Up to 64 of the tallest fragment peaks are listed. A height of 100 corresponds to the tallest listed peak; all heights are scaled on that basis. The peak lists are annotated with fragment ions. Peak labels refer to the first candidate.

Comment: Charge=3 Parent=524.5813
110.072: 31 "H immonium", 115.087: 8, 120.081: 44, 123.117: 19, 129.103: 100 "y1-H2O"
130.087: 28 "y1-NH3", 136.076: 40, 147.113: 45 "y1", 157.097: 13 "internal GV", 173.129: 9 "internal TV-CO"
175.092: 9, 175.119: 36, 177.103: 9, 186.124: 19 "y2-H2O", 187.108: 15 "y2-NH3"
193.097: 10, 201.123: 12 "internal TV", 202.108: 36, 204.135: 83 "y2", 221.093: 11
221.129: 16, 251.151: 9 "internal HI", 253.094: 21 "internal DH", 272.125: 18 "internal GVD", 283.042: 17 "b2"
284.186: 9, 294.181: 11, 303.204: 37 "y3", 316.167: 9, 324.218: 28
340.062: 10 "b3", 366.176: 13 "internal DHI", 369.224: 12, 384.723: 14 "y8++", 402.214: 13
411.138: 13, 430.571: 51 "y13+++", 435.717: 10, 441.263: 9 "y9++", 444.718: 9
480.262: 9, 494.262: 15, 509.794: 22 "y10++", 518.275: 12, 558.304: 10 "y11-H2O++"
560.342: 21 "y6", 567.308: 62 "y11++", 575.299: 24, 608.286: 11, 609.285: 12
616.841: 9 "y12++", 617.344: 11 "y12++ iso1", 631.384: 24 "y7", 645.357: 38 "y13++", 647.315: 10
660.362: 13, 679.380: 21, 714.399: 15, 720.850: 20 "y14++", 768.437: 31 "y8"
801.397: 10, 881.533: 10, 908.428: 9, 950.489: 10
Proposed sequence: MC(+47.98)GVDHIHAGTVVGK
Posterior probability: 90%
Elemental formula: C64H106N20O22S2
Matched intensity: 60%
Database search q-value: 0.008
Protein's organism: Ectocarpus siliculosus
Precursor neutral mass: 1570.722 Da

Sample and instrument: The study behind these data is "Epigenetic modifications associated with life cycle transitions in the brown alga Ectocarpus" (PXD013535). Species sampled: Ectocarpus siliculosus. Recorded for this sample: strain: Ec32; material: histones from isolated nuclei; extract: acid-extracted histones, SDS-PAGE gel band, protease digest. The sample was digested using trypsin. Run on Q Exactive HF-X, fragmented with HCD.